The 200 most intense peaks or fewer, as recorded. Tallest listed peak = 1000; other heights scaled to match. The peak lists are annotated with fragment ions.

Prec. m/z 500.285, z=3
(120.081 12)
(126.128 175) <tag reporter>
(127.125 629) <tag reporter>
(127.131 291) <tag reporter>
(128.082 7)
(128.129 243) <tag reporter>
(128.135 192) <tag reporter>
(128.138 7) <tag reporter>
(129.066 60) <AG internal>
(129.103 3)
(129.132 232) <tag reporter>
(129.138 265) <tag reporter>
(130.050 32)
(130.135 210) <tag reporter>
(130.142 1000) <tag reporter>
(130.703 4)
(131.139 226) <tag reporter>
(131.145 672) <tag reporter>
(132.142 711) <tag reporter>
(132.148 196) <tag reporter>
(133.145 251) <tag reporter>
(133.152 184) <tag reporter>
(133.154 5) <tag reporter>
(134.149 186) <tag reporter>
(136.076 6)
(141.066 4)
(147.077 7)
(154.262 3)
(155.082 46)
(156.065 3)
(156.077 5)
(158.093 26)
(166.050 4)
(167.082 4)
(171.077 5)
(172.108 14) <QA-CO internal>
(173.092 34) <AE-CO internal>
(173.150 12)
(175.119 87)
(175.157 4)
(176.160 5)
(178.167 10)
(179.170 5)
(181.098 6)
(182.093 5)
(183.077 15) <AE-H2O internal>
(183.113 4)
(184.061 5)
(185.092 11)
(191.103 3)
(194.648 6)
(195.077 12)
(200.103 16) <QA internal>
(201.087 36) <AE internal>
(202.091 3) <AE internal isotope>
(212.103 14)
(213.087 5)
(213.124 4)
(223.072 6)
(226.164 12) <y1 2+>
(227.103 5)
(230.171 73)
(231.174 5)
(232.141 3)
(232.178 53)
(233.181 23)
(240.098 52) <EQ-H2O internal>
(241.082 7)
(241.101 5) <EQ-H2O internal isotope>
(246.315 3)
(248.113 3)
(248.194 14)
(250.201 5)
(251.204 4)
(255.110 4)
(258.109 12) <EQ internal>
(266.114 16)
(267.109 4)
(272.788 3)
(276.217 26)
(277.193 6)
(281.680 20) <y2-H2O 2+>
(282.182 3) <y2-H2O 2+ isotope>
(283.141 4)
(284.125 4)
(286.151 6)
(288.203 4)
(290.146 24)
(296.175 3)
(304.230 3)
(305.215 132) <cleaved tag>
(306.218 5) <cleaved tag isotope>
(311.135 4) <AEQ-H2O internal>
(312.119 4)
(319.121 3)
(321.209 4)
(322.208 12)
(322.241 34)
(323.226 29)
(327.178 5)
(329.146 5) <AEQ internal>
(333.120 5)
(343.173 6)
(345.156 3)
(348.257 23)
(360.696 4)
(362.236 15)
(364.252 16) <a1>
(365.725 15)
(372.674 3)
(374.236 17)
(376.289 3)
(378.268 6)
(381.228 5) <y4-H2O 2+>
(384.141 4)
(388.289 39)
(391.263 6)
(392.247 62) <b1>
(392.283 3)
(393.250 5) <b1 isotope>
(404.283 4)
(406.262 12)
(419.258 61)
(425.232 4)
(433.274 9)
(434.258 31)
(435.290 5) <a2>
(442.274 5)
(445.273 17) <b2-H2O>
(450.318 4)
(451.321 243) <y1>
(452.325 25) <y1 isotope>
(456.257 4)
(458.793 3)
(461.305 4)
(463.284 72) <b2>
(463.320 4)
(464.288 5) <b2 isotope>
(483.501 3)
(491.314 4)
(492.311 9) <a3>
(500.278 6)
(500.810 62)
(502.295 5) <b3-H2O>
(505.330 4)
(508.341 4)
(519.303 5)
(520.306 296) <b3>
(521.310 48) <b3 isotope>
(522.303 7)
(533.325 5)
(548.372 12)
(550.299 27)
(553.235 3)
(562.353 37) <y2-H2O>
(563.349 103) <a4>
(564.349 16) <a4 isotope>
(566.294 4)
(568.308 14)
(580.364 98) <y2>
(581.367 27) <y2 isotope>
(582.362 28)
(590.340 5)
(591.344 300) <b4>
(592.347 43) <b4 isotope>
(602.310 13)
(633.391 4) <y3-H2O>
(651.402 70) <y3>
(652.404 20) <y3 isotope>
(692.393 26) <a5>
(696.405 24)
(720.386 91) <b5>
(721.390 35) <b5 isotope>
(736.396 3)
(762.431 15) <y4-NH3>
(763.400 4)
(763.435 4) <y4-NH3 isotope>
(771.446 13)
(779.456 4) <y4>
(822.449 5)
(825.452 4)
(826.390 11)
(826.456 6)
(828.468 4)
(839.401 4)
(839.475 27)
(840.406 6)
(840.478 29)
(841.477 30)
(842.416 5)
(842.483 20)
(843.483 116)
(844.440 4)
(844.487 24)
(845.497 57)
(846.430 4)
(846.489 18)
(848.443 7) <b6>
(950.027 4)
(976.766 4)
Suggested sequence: [+304.2071]-SAGAEQAEK[+304.2071]
Conf.: 0.99
Also possible: -
Molecular formula: C51[13C]14H109N13[15N]4O22; Monoisotopic mass: 1497.8284 Da; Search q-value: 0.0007; Protein: Periaxin (Prx, Q63425); Species: Rattus norvegicus

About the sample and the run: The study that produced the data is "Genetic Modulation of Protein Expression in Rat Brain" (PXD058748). The material is from Rattus norvegicus. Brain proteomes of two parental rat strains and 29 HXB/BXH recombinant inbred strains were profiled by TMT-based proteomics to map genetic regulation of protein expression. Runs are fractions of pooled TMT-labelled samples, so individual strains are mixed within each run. Experimental condition: material: whole brain. Enzyme used for proteolysis: trypsin. Peptides were fragmented with HCD and the spectra were recorded on Orbitrap Fusion.